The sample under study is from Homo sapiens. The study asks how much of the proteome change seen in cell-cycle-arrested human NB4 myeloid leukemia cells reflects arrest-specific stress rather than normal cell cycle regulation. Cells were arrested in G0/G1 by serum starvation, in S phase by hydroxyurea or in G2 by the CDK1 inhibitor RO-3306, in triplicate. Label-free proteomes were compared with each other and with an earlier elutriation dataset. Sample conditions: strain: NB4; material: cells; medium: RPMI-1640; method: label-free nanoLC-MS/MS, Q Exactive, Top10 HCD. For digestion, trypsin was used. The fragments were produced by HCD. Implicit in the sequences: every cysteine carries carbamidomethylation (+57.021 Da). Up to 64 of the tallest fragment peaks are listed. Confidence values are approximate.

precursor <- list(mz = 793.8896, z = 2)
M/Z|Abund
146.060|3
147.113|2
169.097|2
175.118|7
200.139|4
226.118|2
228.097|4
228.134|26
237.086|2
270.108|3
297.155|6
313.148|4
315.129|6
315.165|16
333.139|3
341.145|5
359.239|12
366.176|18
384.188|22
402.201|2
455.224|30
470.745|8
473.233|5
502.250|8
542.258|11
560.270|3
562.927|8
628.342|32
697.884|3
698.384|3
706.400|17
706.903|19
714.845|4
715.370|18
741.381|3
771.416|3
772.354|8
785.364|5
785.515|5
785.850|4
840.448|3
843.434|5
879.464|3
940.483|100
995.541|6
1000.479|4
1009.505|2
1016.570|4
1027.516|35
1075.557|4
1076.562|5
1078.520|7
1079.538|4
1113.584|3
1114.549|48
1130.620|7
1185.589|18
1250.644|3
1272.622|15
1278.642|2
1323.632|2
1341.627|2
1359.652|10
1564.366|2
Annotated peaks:
y1: 175.118
a2: 200.139
internal PQ: 226.118
b2: 228.134
internal PGD: 270.108
b3-H2O: 297.155
internal SPQ: 313.148
b3: 315.165
internal SSAS: 333.139
internal PGDA: 341.145
y3: 359.239
b4-H2O: 384.188
b4: 402.201
b5-H2O: 455.224
y9^2+: 470.745
b5: 473.233
b6-H2O: 542.258
b6: 560.270
y6: 628.342
y7: 715.370
y8: 843.434
y9: 940.483
y10-H2O: 1009.505
y10: 1027.516
y11: 1114.549
y12: 1185.589
y13: 1272.622
y14-H2O: 1341.627
y14: 1359.652
Possible identities:
#1 (carb)-AISSASSPQSPGDALR (99%)
PTMs: carbamylation on the N-terminus; Formula: C64H107N21O26; Error: -3.1 ppm; Matched intensity: 71%